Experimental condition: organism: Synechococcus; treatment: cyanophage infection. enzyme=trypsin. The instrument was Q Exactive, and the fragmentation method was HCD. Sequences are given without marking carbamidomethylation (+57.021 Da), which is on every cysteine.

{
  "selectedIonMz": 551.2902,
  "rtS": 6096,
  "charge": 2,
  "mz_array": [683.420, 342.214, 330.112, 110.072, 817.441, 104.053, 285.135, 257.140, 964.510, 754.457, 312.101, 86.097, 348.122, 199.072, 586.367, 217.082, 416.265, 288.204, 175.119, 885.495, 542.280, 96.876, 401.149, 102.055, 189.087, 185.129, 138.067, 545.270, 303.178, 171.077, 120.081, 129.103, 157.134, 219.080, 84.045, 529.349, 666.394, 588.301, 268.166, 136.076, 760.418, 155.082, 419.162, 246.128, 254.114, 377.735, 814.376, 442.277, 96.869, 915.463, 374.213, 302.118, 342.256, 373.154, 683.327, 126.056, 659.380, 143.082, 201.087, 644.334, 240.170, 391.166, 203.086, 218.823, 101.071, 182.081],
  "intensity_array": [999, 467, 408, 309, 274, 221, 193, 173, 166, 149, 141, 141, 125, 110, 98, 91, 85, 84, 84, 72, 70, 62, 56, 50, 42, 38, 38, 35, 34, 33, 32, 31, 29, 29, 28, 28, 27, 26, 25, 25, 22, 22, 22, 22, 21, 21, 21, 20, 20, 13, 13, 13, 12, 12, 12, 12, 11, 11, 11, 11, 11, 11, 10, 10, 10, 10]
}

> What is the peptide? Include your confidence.
HFGTIEELR (0.99)

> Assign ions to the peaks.
175.119 -> y1 | 288.204 -> y2 | 760.418 -> y6 | 817.441 -> y7 | 964.510 -> y8 | 285.135 -> b2 | 814.376 -> b7 | 257.140 -> a2 | 542.280 -> parent-H2O^2+ | 84.045 -> immonium E-H2O | 86.097 -> immonium L/I | 102.055 -> immonium E | 110.072 -> immonium H | 120.081 -> immonium F